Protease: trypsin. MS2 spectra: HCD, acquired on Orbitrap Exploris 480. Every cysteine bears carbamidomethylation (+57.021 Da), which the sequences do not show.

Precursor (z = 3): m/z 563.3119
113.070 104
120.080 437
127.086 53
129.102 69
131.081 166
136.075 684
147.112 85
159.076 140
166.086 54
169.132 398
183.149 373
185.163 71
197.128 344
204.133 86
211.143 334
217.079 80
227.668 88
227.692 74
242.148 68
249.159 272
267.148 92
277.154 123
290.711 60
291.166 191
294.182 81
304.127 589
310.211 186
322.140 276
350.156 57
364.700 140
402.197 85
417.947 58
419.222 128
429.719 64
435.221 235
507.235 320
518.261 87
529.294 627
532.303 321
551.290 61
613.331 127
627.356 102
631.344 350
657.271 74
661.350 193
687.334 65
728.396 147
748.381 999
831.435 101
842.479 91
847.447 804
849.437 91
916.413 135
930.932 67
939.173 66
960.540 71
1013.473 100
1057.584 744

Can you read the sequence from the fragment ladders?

The 3+ precursor at m/z 563.3119 corresponds to a neutral mass of 1686.914 Da.

From a start of water plus a proton (19.018), the y ions read from the C-terminal end:
y1 147.112: +128.094 = K
y2 204.133: +57.021 = G
y3 291.166: +87.033 = S
y4 419.222: +128.056 = Q
y5 532.303: +113.081 = L/I
y6 661.350: +129.047 = E
y7 748.381: +87.031 = S
y8 847.447: +99.066 = V
y9 960.540: +113.093 = L/I
y10 1057.584: +97.044 = P
Intact peptide (MH+) less the final y ion: 630.34 = a gap, not read here

The b-ion series, read from the N-terminus, with a start of 1.007 (one proton):
b2 159.076: +158.069 = possibly A + S, or G + T (order not shown)
b3 322.140: +163.064 = Y
b4 435.221: +113.081 = L/I
b6 631.344: +196.123 = possibly P + V (order not shown)
b7 728.396: +97.052 = P

Together the steps give [158.069 Da]YL[196.123 Da]PLVSELQSGK, with each open stretch written as its mass. Read L as L or I.

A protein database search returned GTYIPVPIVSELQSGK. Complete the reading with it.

158.069: GT, 158.069 by calculation
196.123: PV, 196.121 by calculation
Its calculated mass is 1686.919 Da, and the precursor gives 1686.914.

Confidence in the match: near certain
What each peak is:
y1 147.112
y2 204.133
y3 291.166
y4 419.222
y5 532.303
y6 661.350
y7 748.381
y8 847.447
y9 960.540
y10 1057.584
y10^2 529.294
y12^2 627.356
b2 159.076
b3 322.140
b4 435.221
b6 631.344
b7 728.396
y1-H2O 129.102
y4-NH3 402.197
b3-H2O 304.127
b6-H2O 613.331
a2 131.081
int PV-CO 169.132
int IP-CO 183.149
int PV 197.128
int IP 211.143
int SE 217.079
int LQ 242.148
int YI-CO 249.159
int YI 277.154
int PVP 294.182
int IPV 310.211
immonium Y 136.075